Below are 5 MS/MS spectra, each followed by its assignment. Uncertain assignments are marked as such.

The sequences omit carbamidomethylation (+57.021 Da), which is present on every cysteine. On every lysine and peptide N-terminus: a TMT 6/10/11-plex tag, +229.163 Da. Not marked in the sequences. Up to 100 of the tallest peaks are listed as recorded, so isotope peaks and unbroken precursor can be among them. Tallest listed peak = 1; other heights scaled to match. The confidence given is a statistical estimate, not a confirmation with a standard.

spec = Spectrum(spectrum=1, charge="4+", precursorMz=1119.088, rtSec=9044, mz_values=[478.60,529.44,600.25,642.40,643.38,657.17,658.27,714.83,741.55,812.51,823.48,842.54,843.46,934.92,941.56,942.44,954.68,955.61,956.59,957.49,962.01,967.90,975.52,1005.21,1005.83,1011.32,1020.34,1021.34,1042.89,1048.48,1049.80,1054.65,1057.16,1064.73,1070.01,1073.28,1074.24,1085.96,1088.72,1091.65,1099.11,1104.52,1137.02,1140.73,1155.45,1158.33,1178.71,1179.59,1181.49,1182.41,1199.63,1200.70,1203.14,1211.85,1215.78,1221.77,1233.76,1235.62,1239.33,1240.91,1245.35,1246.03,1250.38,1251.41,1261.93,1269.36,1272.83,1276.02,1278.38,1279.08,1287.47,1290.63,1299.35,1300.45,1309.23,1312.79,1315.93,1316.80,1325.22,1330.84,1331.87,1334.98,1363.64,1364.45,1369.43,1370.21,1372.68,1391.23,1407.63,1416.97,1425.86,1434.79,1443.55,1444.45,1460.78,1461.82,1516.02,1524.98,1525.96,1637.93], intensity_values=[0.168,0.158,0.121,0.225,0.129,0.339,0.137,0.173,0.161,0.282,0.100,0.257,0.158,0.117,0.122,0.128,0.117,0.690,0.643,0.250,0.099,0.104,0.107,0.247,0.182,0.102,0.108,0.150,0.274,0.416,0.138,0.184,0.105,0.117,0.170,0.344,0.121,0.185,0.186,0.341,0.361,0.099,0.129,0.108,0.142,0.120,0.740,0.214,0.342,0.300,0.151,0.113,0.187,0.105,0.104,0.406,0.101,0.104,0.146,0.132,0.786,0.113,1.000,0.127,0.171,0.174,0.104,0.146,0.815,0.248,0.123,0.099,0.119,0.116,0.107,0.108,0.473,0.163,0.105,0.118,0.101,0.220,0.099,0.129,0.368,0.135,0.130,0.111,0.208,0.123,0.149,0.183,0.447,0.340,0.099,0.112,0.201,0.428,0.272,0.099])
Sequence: LCPGGQLPFLLYGTEVHTDTN(+0.98)KIEEFLEAVLCPPR
ID confidence: weak
Close rivals: none close
Peak annotations: 529.44 y4, 600.25 b3, 642.40 y5, 657.17 b10²⁺ or b4, 741.55 y6, 812.51 y7, 842.54 b6, 843.46 b6 M+1, 941.56 y8, 955.61 b7, 1054.65 y9, 1091.65 b25³⁺, 1178.71 b27³⁺, 1181.49 y18²⁺, 1199.63 b9, 1200.70 b9 M+1, 1221.77 b28³⁺, 1245.35 b29³⁺, 1250.38 y19²⁺, 1272.83 b21²⁺, 1278.38 b30³⁺, 1312.79 b10, 1315.93 b31³⁺, 1330.84 y11, 1331.87 y11 M+1, 1364.45 y21²⁺, 1369.43 b32³⁺, 1425.86 b11, 1443.55 y23²⁺, 1524.98 y24²⁺, 1637.93 y26²⁺

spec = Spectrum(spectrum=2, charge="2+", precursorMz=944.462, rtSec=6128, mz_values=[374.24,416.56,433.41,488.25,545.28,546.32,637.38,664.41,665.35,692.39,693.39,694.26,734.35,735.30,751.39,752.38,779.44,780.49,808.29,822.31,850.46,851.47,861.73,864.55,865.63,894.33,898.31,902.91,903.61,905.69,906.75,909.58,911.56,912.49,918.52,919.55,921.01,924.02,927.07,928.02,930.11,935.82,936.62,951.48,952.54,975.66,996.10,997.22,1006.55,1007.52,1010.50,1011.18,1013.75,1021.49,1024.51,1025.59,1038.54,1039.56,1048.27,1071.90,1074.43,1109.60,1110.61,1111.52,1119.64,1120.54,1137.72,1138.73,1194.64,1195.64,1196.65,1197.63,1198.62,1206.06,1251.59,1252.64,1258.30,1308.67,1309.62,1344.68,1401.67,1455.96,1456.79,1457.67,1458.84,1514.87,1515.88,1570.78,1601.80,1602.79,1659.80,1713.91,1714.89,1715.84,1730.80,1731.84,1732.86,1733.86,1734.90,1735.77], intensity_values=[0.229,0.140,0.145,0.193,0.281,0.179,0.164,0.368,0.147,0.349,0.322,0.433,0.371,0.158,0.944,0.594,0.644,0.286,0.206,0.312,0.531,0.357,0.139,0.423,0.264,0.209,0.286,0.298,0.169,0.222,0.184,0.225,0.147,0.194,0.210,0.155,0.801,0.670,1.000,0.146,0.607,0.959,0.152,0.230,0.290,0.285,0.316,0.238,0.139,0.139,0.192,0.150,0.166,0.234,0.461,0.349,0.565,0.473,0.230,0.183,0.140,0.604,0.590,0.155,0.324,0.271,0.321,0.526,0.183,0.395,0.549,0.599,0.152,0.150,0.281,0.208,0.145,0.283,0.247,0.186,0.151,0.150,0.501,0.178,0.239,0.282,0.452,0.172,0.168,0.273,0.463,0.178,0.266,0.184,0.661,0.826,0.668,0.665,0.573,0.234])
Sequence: GSGGGFSASSLGGGFGGGSR
ID confidence: very strong
Close rivals: none close
Calculated monoisotopic mass: 1886.9074 Da
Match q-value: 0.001
From protein: Keratin, type I cytoskeletal 9 (KRT9, P35527)
Protein positions: 76-95
Peptide ends: one end was not made by the enzyme
Peak annotations: 374.24 b2, 488.25 b4, 545.28 b5, 637.38 y7, 664.41 a6, 692.39 b6, 694.26 y8, 751.39 y9, 752.38 y9 M+1, 779.44 b7, 780.49 b7 M+1, 850.46 b8, 851.47 b8 M+1, 864.55 y10, 865.63 y10 M+1, 909.58 a9, 935.82 parent-H2O²⁺, 951.48 y11, 1006.55 b10-H2O, 1021.49 y12-NH3, 1024.51 b10, 1025.59 b10 M+1, 1038.54 y12, 1039.56 y12 M+1, 1109.60 y13, 1119.64 b11-H2O, 1120.54 b11-H2O M+1, 1137.72 b11, 1194.64 b12, 1196.65 y14, 1251.59 b13, 1252.64 b13 M+1, 1308.67 b14, 1309.62 b14 M+1, 1457.67 y17, 1514.87 y18, 1601.80 y19, 1713.91 b19

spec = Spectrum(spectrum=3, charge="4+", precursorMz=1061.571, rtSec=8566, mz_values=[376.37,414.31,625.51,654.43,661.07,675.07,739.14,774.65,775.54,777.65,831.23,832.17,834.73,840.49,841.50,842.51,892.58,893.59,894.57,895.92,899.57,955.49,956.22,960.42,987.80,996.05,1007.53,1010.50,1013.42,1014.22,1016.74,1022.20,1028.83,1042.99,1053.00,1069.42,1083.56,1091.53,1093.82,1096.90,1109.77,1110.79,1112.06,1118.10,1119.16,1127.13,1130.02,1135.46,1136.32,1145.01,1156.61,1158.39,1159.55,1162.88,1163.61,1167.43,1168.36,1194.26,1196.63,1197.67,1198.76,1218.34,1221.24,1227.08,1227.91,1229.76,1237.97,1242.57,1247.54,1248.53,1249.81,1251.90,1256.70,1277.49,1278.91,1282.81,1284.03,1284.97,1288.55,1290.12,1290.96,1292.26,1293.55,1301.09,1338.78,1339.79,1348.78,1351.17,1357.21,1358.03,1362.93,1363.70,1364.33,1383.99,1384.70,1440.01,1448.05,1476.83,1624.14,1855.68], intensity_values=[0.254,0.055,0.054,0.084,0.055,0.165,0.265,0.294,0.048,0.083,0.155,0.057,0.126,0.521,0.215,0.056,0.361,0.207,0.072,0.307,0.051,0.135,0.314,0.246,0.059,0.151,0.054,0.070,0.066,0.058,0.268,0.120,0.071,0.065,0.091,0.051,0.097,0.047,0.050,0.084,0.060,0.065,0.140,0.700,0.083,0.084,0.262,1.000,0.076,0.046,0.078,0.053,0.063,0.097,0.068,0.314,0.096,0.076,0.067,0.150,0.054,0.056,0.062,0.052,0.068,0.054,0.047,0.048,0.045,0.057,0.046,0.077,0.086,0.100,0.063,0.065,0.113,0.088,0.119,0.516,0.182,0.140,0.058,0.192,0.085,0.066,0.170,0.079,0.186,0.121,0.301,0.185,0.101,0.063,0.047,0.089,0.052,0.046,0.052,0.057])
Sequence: LASYLDKVQALEEANNDLEN(+0.98)KIQDWYDK
ID confidence: weak
Close rivals: LASYLDKVQ(+0.98)ALEEANNDLENKIQDWYDK (very weak); LASYLDKVQALEEAN(+0.98)NDLENKIQDWYDK (very weak); LASYLDKVQALEEANNDLENKIQ(+0.98)DWYDK (very weak)
Peak annotations (best match): 376.37 y1, 414.31 b2, 625.51 b7²⁺, 654.43 y3, 675.07 b8²⁺, 739.14 b9²⁺, 774.65 b10²⁺, 777.65 b5 or y8²⁺, 831.23 b11²⁺, 840.49 y4, 841.50 y4 M+1, 892.58 b6, 893.59 b6 M+1, 895.92 b12²⁺, 955.49 y5, 956.22 y11²⁺, 996.05 b14²⁺, 1016.74 b21³⁺, 1053.00 b15²⁺, 1083.56 y6, 1109.77 b16²⁺, 1118.10 y22³⁺, 1135.46 b24³⁺, 1167.43 b17²⁺, 1196.63 y7, 1197.67 b25³⁺, 1227.91 y16²⁺, 1249.81 b7, 1277.49 y26³⁺, 1288.55 b19²⁺, 1290.12 b27³⁺, 1292.26 y17²⁺, 1301.09 y27³⁺, 1348.78 b8 or y18²⁺, 1476.83 b9

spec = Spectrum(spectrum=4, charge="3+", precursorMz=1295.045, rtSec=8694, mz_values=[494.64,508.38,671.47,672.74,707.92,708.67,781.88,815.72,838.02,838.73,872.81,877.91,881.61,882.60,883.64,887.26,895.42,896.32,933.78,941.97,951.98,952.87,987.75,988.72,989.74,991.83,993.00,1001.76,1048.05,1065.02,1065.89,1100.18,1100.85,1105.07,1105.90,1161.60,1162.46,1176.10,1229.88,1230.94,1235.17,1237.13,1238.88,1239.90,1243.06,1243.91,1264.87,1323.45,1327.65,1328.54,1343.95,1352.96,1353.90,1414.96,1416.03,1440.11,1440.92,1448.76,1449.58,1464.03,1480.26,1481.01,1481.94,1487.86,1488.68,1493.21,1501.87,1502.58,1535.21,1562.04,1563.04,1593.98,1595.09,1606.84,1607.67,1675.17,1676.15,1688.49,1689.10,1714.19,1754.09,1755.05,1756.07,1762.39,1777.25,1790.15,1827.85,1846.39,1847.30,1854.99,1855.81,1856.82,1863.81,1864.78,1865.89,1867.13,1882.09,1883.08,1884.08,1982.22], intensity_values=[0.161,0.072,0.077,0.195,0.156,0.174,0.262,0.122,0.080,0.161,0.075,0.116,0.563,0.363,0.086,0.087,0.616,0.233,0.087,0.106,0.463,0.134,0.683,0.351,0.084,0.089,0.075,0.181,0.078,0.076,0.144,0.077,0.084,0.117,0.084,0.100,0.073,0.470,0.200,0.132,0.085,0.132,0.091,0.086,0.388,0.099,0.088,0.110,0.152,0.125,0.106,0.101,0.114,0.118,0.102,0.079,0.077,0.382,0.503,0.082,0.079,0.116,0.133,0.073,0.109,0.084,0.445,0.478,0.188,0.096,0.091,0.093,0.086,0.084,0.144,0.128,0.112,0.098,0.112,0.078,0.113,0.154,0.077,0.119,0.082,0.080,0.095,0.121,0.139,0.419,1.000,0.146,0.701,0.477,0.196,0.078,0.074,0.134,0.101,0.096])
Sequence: EVKGDLENAFLNLVQCIQN(+0.98)KPLYFADR
ID confidence: weak
Close rivals: EVKGDLENAFLN(+0.98)LVQCIQNKPLYFADR (very weak); EVKGDLENAFLNLVQCIQ(+0.98)NKPLYFADR (very weak)
From protein: Annexin A2 (ANXA2, P07355)
Protein positions: 247-273
Peak annotations (best match): 494.64 b5²⁺, 508.38 y4, 671.47 y5, 672.74 b8²⁺, 707.92 b9²⁺, 781.88 b10²⁺, 815.72 b3, 838.02 b11²⁺, 872.81 b4, 881.61 y7, 882.60 y7 M+1, 895.42 b12²⁺, 941.97 y13²⁺, 951.98 b13²⁺, 987.75 b5, 988.72 b5 M+1, 991.83 y14²⁺, 1048.05 y15²⁺, 1100.85 b6, 1105.07 y16²⁺, 1161.60 y17²⁺, 1176.10 y26³⁺, 1229.88 b7, 1230.94 b7 M+1, 1235.17 y18²⁺, 1238.88 y8, 1239.90 y8 M+1, 1323.45 b19²⁺, 1343.95 b8, 1353.90 y9, 1414.96 b9, 1416.03 b9 M+1, 1440.11 y22-H2O²⁺, 1448.76 y22²⁺, 1481.94 y10, 1501.87 b20²⁺, 1535.21 y24²⁺, 1562.04 b10, 1563.04 b10 M+1, 1675.17 b11, 1676.15 b11 M+1, 1688.49 b23²⁺, 1755.05 y12, 1756.07 y12 M+1, 1762.39 b24²⁺, 1854.99 b26²⁺, 1883.08 y13, 1884.08 y13 M+1, 1982.22 y14

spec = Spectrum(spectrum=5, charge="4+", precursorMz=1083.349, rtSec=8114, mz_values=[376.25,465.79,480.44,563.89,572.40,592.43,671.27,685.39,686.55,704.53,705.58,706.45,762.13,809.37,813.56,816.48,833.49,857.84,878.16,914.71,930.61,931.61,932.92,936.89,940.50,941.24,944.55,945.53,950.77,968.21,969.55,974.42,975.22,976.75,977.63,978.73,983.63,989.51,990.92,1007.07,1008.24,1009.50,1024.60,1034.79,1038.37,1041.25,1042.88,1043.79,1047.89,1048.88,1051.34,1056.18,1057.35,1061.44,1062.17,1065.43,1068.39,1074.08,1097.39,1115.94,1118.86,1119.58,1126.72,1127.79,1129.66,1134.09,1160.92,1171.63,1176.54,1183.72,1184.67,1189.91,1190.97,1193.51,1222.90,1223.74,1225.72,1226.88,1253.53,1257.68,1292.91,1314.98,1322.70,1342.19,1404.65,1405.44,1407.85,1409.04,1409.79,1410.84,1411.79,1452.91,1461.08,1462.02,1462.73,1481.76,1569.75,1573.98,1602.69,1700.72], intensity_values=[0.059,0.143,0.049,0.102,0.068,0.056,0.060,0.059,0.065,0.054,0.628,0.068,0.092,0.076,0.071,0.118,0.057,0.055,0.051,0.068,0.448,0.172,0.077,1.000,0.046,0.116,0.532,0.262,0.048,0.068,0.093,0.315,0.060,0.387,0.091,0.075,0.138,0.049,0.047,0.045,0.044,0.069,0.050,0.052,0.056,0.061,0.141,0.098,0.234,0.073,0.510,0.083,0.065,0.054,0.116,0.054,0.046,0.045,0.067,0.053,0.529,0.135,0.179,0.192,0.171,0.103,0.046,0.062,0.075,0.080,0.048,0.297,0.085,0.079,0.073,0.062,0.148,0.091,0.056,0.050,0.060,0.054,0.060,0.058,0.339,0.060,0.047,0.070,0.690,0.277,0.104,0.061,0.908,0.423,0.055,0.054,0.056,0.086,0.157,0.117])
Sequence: ATDLSVQPPSADLEVQAGQVDVKLPEGPVPEGASLK at M+1
ID confidence: moderate
Close rivals: ATDLSVQPPSADLEVQ(+0.98)AGQVDVKLPEGPVPEGASLK (very weak); ATDLSVQPPSADLEVQAGQ(+0.98)VDVKLPEGPVPEGASLK (very weak)
From protein: Protein AHNAK2 (AHNAK2, Q8IVF2)
Protein positions: 4013-4048
Peak annotations (best match): 376.25 y1, 465.79 y7²⁺, 563.89 y9²⁺, 592.43 y10²⁺, 686.55 y5-H2O, 704.53 y5, 705.58 y12²⁺, 762.13 y13²⁺, 816.48 b6, 833.49 y6, 930.61 y7, 931.61 y7 M+1, 944.55 b7, 945.53 b7 M+1, 976.75 b17²⁺, 1024.60 b8-NH3, 1047.89 y16²⁺, 1118.86 b20²⁺, 1126.72 y9, 1129.66 y29³⁺, 1183.72 y10, 1184.67 y10 M+1, 1189.91 y19²⁺, 1225.72 b10 or b22²⁺, 1404.65 b23²⁺, 1409.79 y12, 1410.84 y12 M+1, 1461.08 b24²⁺, 1573.98 b26²⁺, 1602.69 b27²⁺, 1700.72 b29²⁺

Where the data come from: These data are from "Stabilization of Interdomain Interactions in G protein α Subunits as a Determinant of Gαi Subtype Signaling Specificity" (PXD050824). The sample material stems from Homo sapiens. Enzyme: trypsin. The instrument was Orbitrap Fusion, and the fragmentation method was CID. Fragment m/z values are accurate only to about 0.5.